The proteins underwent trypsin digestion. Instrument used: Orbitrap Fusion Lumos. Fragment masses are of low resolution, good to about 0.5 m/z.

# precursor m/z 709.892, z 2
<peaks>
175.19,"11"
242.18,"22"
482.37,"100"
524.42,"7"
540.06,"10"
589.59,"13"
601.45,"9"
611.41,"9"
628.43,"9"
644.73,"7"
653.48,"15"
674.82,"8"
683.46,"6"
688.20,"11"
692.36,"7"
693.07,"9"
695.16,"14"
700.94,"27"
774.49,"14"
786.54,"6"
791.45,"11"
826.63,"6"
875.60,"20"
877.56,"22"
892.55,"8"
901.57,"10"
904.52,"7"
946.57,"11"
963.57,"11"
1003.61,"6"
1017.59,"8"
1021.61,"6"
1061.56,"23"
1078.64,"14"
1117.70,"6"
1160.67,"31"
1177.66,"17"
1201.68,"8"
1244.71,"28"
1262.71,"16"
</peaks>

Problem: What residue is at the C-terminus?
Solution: Arginine [R].

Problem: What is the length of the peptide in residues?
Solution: It has 12 residues.

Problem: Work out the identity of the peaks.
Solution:
m/z 175.19: y1
m/z 242.18: b2
m/z 482.37: y8²⁺
m/z 524.42: y4-NH3
m/z 540.06: y9²⁺
m/z 589.59: y10²⁺
m/z 611.41: y5-NH3 or b6-NH3
m/z 628.43: y5
m/z 653.48: y11²⁺
m/z 700.94: prec-H2O²⁺
m/z 774.49: y6-NH3 or b7-NH3
m/z 791.45: y6 or b7
m/z 875.60: y7-NH3
m/z 892.55: y7
m/z 946.57: y8-NH3
m/z 963.57: y8
m/z 1061.56: y9-NH3
m/z 1078.64: y9
m/z 1160.67: y10-NH3
m/z 1177.66: y10
m/z 1244.71: b11

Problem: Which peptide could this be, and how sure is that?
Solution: LQVDATYSPIRR
ID confidence: 99%

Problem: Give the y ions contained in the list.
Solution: y1, y5, y7, y8, y9, y10 and y11.

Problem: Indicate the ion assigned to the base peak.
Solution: m/z 482.37 corresponds to y8²⁺, i.e. the last 8 residues (ATYSPIRR), charge 2+.

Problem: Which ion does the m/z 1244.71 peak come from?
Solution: m/z 1244.71 corresponds to b11, i.e. the first 11 residues (LQVDATYSPIR), charge 1+.